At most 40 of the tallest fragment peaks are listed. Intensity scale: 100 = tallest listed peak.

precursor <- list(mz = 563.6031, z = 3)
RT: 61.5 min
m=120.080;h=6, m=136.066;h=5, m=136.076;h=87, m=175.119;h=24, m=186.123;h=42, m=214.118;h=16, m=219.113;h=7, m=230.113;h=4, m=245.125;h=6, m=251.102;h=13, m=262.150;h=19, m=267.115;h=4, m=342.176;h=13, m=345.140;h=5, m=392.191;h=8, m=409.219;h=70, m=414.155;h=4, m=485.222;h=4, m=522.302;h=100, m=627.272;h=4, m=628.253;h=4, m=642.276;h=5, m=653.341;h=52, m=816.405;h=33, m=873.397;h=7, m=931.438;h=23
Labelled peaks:
| m/z | ion |
|---|---|
| 175.119 | y1 +R |
| 262.150 | y2 +S |
| 409.219 | y3 +F |
| 522.302 | y4 +I |
| 653.341 | y5 +M |
| 816.405 | y6 +Y |
| 931.438 | y7 +D |
| 214.118 | b2 +NV |
| 342.176 | b3 +Q |
| 873.397 | b8 |
| 245.125 | y2-NH3 |
| 392.191 | y3-NH3 |
| 627.272 | b6-H2O |
| 628.253 | b6-NH3 |
| 186.123 | a2 |
| 230.113 | int(QT) |
| 345.140 | int(QTD) |
| 120.080 | imm. F |
| 136.076 | imm. Y |
Assignment: NVQTDSLDYMIFSR (99%)
Modifications: none
Molecular formula: C73H113N19O25S
Precursor error: -0.1 ppm
Order taken from the database: N1-V2, T4-L7

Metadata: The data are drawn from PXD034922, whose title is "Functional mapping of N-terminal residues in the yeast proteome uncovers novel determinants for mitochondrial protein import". The sample material stems from Saccharomyces cerevisiae. Experimental condition: strain: BY4741; material: cells; genotype: NAT3-protein A tagged; treatment: bait Nat3p (NatB); extract: IgG affinity purification of translating ribosomes (sel-TRAP). Proteolytic enzyme: trypsin. MS/MS on Q Exactive, fragmentation by HCD.